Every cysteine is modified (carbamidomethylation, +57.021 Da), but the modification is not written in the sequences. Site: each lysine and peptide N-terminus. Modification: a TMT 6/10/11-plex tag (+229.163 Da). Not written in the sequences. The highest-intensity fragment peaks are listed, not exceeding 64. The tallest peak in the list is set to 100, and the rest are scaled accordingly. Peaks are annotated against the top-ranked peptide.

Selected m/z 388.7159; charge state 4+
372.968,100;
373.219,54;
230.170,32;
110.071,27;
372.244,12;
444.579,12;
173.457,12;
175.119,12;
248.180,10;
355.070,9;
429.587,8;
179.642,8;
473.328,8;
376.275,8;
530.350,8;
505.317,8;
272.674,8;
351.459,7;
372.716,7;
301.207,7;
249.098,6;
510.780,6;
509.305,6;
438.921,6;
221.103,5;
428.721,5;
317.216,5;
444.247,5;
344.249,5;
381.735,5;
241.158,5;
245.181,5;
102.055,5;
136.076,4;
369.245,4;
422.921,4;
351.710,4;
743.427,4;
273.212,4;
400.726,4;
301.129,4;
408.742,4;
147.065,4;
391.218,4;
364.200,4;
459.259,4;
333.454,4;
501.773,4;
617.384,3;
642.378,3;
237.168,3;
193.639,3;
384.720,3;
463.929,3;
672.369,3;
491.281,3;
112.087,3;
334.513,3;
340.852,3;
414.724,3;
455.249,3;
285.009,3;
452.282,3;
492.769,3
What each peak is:
ion	m/z
y2 +KE	505.317
y3 +H	642.378
y4 +T	743.427
b1 +A	301.207
b2 +A	372.244
b3 +H	509.305
b4 +Y	672.369
a1	273.212
a2	344.249
Imm-E	102.055
Imm-H	110.071
Imm-Y	136.076
tag ion	230.170
Putative peptide: AAHYHTHKE (firm)
Mass error: -0.9 ppm
Protein: Protein S100-A12 (S100A12, P80511)
Position in protein: 84-92
Organism: Homo sapiens
Neutral mass: 1550.834 Da
Order not shown by the fragments: K8-E9

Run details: The sample was prepared from Homo sapiens. Recorded for this sample: material: sperm from semen; clinical group: normal. Proteolysis: trypsin. Note that the data were acquired on Orbitrap Fusion with HCD fragmentation.